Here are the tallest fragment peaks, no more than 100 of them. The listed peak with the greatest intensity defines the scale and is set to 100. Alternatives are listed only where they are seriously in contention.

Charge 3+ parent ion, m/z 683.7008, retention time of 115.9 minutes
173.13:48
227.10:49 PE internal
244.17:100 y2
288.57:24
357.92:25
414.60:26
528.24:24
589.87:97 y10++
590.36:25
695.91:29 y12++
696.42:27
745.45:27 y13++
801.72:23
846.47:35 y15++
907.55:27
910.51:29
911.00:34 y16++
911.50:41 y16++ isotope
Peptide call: MPEMAVPDVRLPEVQLPK (fairly high)
Elemental formula: C91H153N23O26S2
Mass error: +0.3 ppm
Share of listed intensity explained: 60%
Bonds covered: 6 of 17
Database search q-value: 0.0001
Species: Mus musculus
Precursor neutral mass: 2048.081 Da

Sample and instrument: The biological source of the sample is Mus musculus. Enzymatic digestion was performed using trypsin. The fragmentation method was HCD, and the measurements were made on Orbitrap Exploris 480.